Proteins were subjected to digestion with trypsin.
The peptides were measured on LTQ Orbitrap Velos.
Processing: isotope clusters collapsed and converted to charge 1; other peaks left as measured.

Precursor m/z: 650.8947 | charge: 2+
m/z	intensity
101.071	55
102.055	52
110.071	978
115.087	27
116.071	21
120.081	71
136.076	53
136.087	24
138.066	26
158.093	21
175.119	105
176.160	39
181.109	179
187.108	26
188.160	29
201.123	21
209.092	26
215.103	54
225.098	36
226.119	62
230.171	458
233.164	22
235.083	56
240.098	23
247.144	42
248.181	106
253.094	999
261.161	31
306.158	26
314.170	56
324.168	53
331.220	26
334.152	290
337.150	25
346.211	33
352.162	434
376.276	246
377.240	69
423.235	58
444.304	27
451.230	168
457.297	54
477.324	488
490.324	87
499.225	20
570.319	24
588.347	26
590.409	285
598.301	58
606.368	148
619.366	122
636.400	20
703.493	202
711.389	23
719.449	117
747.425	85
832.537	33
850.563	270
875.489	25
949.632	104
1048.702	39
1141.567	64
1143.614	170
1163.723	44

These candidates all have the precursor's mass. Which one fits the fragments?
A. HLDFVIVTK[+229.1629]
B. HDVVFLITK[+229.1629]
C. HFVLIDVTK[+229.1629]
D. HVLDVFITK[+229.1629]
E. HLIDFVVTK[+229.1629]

Candidate B: HDVVFLITK[+229.1629].

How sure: confident
Peak assignments:
253.09 → b2+
110.07 → Imm-H
477.32 → y2+
230.17 → cleaved tag
352.16 → b3+
334.15 → b3-H2O+
590.41 → y3+
850.56 → y5+
376.28 → y1+
703.49 → y4+
451.23 → b4+
949.63 → y6+
120.08 → Imm-F
226.12 → b4++
423.24 → a4+
598.30 → b5+
235.08 → b2-H2O+
314.17 → int DVV
215.10 → int DV
324.17 → a3+
1163.72 → y8+
247.14 → int VF
1048.70 → y7+
225.10 → a2+
346.21 → int VVF
261.16 → int FL
187.11 → int DV-CO
711.39 → b6+
233.16 → int FL-CO